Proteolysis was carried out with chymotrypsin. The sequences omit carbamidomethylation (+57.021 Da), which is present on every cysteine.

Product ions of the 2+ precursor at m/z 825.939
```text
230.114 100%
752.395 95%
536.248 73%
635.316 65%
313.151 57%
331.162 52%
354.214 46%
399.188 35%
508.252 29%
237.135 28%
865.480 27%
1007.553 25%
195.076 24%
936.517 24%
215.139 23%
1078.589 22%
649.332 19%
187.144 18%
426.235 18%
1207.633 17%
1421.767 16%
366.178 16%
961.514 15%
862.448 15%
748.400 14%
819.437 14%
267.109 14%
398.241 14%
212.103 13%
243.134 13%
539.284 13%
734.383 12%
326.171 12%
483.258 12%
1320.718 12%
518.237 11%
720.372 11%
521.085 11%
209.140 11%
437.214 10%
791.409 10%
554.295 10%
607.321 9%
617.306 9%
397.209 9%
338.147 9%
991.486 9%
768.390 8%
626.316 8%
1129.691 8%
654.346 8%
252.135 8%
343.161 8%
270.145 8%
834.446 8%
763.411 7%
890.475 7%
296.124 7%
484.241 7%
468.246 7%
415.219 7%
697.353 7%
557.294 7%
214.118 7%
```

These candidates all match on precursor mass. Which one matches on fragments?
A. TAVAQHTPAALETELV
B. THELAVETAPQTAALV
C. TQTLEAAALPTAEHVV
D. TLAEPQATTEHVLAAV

Option: C; peptide: TQTLEAAALPTAEHVV. Matching the b and y ions to the spectrum gives 0 for A, 0 for B, 13 for C and 2 for D.

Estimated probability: 99%
Assignments:
internal TL-CO	187.144
internal HV-CO	209.140
b2-H2O	212.103
internal AAA	214.118
internal TL	215.139
b2	230.114
internal HV	237.135
internal LE	243.134
internal PTA-H2O	252.135
internal EH	267.109
internal PTA	270.145
b3-H2O	313.151
b3	331.162
internal AEH	338.147
internal EAAA	343.161
y3	354.214
internal EHV	366.178
internal PTAE	399.188
internal TLEA	415.219
b4-H2O	426.235
internal AEHV	437.214
y4	483.258
internal PTAEH	536.248
y5	554.295
b6-H2O	626.316
internal PTAEHV	635.316
b7-H2O	697.353
y7-H2O	734.383
y7	752.395
b8-H2O	768.390
y8	865.480
y9	936.517
y10	1007.553
y11	1078.589
y12	1207.633
y13	1320.718
y14	1421.767